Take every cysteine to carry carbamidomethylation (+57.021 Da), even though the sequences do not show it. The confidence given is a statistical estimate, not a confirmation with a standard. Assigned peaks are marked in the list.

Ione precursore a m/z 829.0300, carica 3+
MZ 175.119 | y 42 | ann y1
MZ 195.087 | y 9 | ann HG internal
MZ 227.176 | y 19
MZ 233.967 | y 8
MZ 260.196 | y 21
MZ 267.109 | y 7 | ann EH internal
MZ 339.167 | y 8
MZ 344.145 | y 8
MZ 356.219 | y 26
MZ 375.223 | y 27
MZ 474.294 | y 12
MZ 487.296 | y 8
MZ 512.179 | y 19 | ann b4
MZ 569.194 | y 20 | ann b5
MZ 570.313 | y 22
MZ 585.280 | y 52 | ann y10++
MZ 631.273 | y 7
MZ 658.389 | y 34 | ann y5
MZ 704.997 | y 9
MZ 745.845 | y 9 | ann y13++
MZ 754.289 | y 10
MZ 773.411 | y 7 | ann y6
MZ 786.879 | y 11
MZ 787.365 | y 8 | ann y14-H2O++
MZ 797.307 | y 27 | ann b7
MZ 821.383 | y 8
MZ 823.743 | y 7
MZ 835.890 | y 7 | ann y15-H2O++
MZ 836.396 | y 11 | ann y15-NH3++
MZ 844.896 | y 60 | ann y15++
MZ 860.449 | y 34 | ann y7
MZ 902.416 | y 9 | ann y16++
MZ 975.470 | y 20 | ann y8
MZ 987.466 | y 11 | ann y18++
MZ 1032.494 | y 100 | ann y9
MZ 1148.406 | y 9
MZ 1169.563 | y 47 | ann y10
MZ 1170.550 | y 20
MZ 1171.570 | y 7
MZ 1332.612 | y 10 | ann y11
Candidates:
- [Carbamyl]-SDEHGIDPTGTYHGDSDLQLER, very strong, 99%
Modifications: carbamylation on the N-terminus
Molecular formula: C102H153N31O42
Error: -4.3 ppm
Intensity explained: 69%
Backbone bonds with an ion: 13 of 21
Residues the ladder does not order: S1-H4, P8-T9, G10-T11, L18-E21

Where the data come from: The sample comes from Homo sapiens. Recorded for this sample: material: lung tissue; clinical group: lung squamous cell carcinoma tumor; method: label-free LC-MS/MS, Q Exactive, basic reversed-phase fractionation; fraction: bRPLC fraction 02. For these spectra the fragmentation method was HCD.